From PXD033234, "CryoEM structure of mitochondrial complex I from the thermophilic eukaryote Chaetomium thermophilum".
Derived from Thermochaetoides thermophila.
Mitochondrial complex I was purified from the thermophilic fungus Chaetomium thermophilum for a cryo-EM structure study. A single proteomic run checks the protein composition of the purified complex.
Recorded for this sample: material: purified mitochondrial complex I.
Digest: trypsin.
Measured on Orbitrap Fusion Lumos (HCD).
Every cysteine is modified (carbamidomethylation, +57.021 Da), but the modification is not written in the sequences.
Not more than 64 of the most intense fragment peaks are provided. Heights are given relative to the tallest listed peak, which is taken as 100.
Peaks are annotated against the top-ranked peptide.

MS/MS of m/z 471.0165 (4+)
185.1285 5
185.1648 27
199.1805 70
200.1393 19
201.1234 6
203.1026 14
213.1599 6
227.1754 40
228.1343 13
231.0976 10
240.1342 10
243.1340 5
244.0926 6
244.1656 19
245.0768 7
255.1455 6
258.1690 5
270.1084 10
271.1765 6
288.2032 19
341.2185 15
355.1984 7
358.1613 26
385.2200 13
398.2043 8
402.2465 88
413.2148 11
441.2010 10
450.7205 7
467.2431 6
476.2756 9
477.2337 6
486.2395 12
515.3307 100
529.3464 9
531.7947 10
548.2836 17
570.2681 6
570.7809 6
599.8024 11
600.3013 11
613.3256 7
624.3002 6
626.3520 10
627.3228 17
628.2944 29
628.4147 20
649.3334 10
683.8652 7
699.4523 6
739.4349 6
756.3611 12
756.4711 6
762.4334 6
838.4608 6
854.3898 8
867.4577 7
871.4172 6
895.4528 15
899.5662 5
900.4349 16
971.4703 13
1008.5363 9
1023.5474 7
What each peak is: {"y2": 288.2032, "y3": 402.2465, "y4": 515.3307, "y4^2+": 258.1690, "y5": 628.4147, "y8": 899.5662, "b2": 231.0976, "b6": 628.2944, "b8": 854.3898, "b11^2+": 570.7809, "b12^2+": 627.3228, "b13^2+": 683.8652, "y2-NH3": 271.1765, "y3-NH3": 385.2200, "a2": 203.1026, "a6": 600.3013, "internal PGD": 270.1084, "internal LLN": 341.2185, "internal EKP": 355.1984, "internal KPGD": 398.2043, "internal PGDPEK": 624.3002, "internal PEKASL": 626.3520}
Hits:
1. TEKPGDPEKASLLLNIR	almost certain
Modified residues: none
Chemical formula: C82H141N23O27
Monoisotopic mass: 1880.0367 Da
Cleavages seen: 9 of 16
Taxon: Chaetomium thermophilum
Residues the ladder does not order: T1-E2, K3-D6, P7-E8, A10-S11, I16-R17
Looks chimeric with: LVNLAGGHTPFER (3+), giving b2 213.1599, y4 548.2836, y5 649.3334, y8 900.4349, y9 971.4703